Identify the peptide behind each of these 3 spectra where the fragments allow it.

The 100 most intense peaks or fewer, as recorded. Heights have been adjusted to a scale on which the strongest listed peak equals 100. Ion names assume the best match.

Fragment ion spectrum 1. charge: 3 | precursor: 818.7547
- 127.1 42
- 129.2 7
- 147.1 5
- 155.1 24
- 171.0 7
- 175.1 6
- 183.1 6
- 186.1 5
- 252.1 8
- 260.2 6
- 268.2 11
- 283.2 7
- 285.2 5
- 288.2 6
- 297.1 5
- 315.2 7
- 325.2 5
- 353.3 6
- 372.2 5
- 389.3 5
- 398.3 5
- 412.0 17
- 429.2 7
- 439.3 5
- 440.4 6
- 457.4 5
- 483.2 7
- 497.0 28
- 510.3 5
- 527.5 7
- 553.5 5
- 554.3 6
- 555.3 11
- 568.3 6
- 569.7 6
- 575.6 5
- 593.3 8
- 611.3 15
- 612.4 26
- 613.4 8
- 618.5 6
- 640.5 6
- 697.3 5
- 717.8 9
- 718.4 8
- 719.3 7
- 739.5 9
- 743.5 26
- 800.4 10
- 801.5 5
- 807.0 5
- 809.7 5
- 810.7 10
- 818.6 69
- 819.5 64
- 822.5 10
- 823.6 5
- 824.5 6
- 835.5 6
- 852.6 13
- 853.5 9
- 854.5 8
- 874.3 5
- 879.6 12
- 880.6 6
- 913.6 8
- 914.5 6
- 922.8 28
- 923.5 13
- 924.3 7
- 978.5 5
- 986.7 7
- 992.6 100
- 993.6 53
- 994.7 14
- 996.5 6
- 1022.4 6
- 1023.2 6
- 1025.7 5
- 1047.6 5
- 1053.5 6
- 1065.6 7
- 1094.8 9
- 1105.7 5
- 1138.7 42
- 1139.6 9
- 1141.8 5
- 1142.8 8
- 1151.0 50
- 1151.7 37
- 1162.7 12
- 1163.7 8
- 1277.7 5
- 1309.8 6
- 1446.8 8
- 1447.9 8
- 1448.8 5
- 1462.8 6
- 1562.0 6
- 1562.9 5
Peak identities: y1 +R at 175.1, y2 +P(ox) at 288.2, y5 +PP(ox)G at 555.3, y6 +G at 612.4, y8 +PI at 822.5, y8 2+ at 412.0, y9 +G at 879.6, y10 +P(ox) at 992.6, y10 2+ at 497.0, y11 +L at 1105.7, y11 2+ at 553.5, y12 +G at 1162.7, y15 +GLN at 1446.8, y16 +D at 1562.0, y19 2+ +PGK at 922.8, y21 2+ +GA at 986.7, y25 2+ at 1151.0, b2 +GP at 155.1, b3 +P(ox) at 268.2, b4 +G at 325.2, b6 +SA at 483.2, b8 +GA at 611.3, b17 at 1462.8, b8-H2O at 593.3, a2 at 127.1, y6 iso1 at 613.4, y8 iso1 at 823.6, y9 iso1 at 880.6, y10 iso1 at 993.6, y12 iso1 at 1163.7, y15 iso1 at 1447.9, y16 iso1 at 1562.9
Possible peptides:
* GPP(ox)GSAGAPGKDGLNGLP(ox)GPIGPP(ox)GP(ox)R (prob. 55%)
* GPP(ox)GSAGAPGKDGLNGLP(ox)GPIGP(ox)P(ox)GPR (prob. 10%)

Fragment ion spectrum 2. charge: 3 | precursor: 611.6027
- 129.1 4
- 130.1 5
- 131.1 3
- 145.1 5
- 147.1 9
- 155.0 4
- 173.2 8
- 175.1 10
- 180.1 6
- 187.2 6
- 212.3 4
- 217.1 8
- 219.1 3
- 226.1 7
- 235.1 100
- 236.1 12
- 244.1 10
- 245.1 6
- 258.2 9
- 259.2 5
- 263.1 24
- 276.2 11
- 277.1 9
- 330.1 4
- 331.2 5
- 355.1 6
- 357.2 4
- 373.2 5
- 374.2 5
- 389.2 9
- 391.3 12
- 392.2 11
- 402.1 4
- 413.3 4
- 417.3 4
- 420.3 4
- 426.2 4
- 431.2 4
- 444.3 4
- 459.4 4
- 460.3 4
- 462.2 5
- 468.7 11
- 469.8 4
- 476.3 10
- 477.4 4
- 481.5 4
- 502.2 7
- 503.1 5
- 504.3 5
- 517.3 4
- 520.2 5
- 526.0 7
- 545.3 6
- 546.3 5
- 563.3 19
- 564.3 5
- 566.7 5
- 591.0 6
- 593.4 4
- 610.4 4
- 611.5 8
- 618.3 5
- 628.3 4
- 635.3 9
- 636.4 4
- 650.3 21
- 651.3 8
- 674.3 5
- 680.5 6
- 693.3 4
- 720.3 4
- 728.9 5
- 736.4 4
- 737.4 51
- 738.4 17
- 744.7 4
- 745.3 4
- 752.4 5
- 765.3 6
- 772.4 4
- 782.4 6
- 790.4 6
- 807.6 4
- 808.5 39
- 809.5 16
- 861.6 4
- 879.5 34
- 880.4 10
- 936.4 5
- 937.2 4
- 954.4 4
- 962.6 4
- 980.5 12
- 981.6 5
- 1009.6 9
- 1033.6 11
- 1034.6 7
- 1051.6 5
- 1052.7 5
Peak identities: y1 +K at 147.1, y2 +E at 276.2, y3 +L at 389.2, y4 +S at 476.3, y5 +S at 563.3, y6 +S at 650.3, y7 +S at 737.4, y8 +A at 808.5, y9 +A at 879.5, y10 +T at 980.5, y11 +A at 1051.6, b2 +DF at 263.1, b5 +ENE at 635.3, b6 +M(ox) at 782.4, b8 +AT at 954.4, y1-H2O at 129.1, y2-H2O at 258.2, y5-H2O at 545.3, y7-NH3 at 720.3, b6-NH3 at 765.3, b8-H2O at 936.4, b8-H2O 2+ at 468.7, a2 at 235.1, y4 iso1 at 477.4, y5 iso1 at 564.3, b5 iso1 at 636.4, y6 iso1 at 651.3, y7 iso1 at 738.4, y8 iso1 at 809.5, y9 iso1 at 880.4, b8-H2O iso1 at 937.2, y10 iso1 at 981.6, y11 iso1 at 1052.7
Possible peptides:
* DFENEM(ox)ATAASSSSLEK (prob. 99%)

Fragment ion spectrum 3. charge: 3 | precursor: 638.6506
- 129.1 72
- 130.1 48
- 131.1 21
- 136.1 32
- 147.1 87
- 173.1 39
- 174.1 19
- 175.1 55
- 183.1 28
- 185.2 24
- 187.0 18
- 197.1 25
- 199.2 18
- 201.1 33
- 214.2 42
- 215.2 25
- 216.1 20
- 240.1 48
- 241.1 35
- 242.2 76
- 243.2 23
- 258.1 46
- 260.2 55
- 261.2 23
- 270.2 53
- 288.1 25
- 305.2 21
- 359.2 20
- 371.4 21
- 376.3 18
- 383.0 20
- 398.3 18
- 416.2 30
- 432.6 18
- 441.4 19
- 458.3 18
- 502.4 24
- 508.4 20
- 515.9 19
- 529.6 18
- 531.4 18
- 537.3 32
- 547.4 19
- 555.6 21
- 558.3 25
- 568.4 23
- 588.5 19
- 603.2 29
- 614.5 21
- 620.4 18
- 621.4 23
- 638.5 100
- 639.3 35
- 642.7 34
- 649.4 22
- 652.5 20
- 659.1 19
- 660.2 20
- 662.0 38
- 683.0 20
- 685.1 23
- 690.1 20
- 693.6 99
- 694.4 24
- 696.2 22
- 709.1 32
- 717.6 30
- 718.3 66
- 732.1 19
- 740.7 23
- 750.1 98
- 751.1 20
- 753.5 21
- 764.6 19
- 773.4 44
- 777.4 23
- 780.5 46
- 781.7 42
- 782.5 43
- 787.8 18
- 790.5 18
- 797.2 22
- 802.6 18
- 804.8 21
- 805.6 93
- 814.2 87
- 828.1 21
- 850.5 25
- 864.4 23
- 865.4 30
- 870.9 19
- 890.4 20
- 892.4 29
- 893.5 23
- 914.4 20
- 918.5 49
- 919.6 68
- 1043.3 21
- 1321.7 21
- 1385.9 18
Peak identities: no ion series assigned
Possible peptides: unknown

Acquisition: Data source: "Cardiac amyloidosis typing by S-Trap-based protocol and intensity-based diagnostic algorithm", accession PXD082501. Sample: Homo sapiens. Congo-red-stained endomyocardial biopsy sections; amyloid-rich areas laser-capture microdissected; S-Trap trypsin digestion; label-free nanoLC-MS/MS on Orbitrap Fusion. Recorded for this sample: material: endomyocardial biopsy, amyloid-rich microdissected area; clinical group: cardiac amyloidosis; extract: S-Trap tryptic digest. Protease: trypsin. For these measurements the instrument was Orbitrap Fusion and fragmentation was done by HCD. Fragment tolerance: 0.5 m/z.